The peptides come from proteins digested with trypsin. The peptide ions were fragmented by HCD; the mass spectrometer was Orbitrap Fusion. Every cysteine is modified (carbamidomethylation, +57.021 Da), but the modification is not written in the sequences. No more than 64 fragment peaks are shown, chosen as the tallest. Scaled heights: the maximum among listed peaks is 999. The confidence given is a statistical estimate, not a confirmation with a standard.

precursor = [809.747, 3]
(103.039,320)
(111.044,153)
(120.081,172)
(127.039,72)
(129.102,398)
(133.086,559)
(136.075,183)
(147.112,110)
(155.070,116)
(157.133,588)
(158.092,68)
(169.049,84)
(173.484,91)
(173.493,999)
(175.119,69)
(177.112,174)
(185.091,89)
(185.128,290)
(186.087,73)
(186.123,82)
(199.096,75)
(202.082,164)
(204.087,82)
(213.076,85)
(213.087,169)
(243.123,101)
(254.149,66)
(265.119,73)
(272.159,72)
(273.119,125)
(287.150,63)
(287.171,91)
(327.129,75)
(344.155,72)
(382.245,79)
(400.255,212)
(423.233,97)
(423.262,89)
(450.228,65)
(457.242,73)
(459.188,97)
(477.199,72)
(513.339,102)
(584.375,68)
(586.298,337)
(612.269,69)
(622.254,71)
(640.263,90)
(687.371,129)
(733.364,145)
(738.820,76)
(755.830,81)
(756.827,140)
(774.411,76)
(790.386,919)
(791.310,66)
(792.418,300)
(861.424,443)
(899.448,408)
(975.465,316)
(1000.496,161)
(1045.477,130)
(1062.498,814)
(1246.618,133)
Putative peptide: TGKILAQGFGPDNQTPDYTYLK (0.90)
PTMs: none
Chemical formula: C110H167N27O35
Calculated monoisotopic mass: 2426.2118 Da
Neutral mass: 2426.219 Da
Order not shown by the fragments: T1-K3, Q7-Q14, P16-D17, Y18-T19, Y20-L21
Marked peaks: {"147.112": "y1", "423.262": "y3", "687.371": "y5", "899.448": "y7", "450.228": "y7^2", "1000.496": "y8", "287.171": "b3", "400.255": "b4", "513.339": "b5", "584.375": "b6", "129.102": "y1-H2O", "382.245": "b4-H2O", "327.129": "int(PDN)", "344.155": "int(NQT)", "477.199": "int(TPDY)", "640.263": "int(PDYTY)", "120.081": "immonium F", "136.075": "immonium Y"}